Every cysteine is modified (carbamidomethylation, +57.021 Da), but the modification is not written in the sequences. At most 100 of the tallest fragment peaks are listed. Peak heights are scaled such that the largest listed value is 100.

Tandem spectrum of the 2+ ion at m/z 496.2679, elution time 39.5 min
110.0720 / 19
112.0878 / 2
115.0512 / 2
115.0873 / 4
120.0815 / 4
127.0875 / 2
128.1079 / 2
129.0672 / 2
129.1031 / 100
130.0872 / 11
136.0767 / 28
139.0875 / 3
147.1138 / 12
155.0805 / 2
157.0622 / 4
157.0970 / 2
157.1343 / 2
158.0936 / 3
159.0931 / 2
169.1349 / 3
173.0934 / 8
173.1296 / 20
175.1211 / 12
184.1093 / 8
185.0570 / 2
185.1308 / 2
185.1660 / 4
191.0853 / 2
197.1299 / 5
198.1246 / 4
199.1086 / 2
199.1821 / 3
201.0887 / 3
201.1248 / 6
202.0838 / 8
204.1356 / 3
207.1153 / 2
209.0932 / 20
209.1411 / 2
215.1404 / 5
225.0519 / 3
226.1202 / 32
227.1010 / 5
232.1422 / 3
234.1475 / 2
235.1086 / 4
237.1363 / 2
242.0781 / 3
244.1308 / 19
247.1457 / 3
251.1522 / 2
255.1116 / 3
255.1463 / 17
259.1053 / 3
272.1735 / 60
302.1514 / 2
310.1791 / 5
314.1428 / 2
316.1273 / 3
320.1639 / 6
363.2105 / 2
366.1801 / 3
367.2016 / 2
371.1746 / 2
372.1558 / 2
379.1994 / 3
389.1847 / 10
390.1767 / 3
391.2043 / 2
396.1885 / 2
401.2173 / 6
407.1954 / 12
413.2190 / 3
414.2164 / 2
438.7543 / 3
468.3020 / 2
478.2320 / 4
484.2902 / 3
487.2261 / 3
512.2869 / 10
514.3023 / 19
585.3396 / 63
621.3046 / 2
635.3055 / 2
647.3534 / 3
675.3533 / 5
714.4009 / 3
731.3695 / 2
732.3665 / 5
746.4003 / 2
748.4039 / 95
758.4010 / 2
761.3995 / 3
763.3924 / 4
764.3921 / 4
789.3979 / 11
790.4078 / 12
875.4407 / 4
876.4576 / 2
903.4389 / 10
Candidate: DKYALEPR
Confidence: 0.99
Calculated mass: 990.5134 Da
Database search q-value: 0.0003
Protein's organism: Bombyx mori
Measured neutral mass: 990.521 Da
Residues the ladder does not order: none
Ions assigned: 112.0878 [imm(R-NH3)], 136.0767 [imm(Y)], 157.1343 [internal AL-CO], 158.0936 [y_1-NH3], 175.1211 [y_1], 185.1308 [internal AL], 207.1153 [internal YA-CO], 226.1202 [b_2-H2O], 227.1010 [b_2-NH3], 235.1086 [internal YA], 244.1308 [b_2], 255.1463 [y_2-NH3], 272.1735 [y_2], 379.1994 [a_3], 389.1847 [b_3-H2O], 401.2173 [y_3], 407.1954 [b_3], 438.7543 [y_7²⁺], 478.2320 [b_4], 514.3023 [y_4], 585.3396 [y_5], 748.4039 [y_6]

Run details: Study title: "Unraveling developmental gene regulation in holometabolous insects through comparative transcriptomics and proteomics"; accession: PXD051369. Sample origin: Bombyx mori. Sample conditions: material: whole animal; time: egg, freshly laid (white); stage: egg. Digestion: trypsin. Acquisition details: instrument Orbitrap Exploris 480, fragmentation HCD.